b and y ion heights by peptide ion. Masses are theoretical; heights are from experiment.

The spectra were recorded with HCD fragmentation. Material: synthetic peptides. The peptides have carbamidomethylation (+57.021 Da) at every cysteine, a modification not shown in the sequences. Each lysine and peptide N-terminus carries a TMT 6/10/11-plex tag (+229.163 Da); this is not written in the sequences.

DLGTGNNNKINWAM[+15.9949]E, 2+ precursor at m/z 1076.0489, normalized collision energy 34
148.060 (2) [y1]; 295.096 (13) [y2]; 345.197 (100) [b1]; 366.133 (7) [y3]; 458.281 (31) [b2]; 515.303 (21) [b3];
552.212 (2) [y4]; 616.350 (16) [b4]; 673.372 (21) [b5]; 686.883 (73) [b9 2+]; 743.425 (49) [b10 2+]; 787.415 (12) [b6];
800.446 (98) [b11 2+]; 893.486 (43) [b12 2+]; 901.458 (11) [b7]; 929.005 (42) [b13 2+]; 1002.522 (4) [b14 2+]; 1015.501 (14) [b8];
1372.759 (8) [b9]; 1485.843 (4) [b10]; 1599.885 (3) [b11]

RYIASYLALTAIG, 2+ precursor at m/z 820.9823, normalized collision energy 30
189.123 (11) [y2]; 260.160 (2) [y3]; 361.208 (2) [y4]; 492.279 (5) [b6 2+]; 548.821 (20) [b7 2+]; 584.340 (74) [b8 2+];
640.882 (69) [b9 2+]; 662.419 (1) [b3]; 691.406 (85) [b10 2+]; 726.924 (68) [b11 2+]; 733.456 (2) [b4]; 783.466 (24) [b12 2+];
820.488 (96) [b5]; 821.477 (100) [y8]; 983.551 (4) [b6]; 1096.635 (9) [b7]; 1167.672 (19) [b8]; 1280.756 (14) [b9];
1381.804 (5) [b10]; 1452.841 (12) [b11]

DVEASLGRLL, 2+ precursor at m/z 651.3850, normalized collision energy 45
132.102 (5) [y1]; 245.186 (16) [y2]; 345.197 (100) [b1]; 401.287 (5) [y3]; 444.266 (33) [b2]; 458.309 (9) [y4];
529.296 (20) [b8 2+]; 571.393 (8) [y5]; 573.308 (70) [b3]; 585.838 (3) [b9 2+]; 644.345 (52) [b4]; 658.425 (9) [y6];
729.462 (34) [y7]; 731.377 (70) [b5]; 844.461 (20) [b6]; 858.504 (11) [y8]; 901.483 (13) [b7]; 957.573 (37) [y9]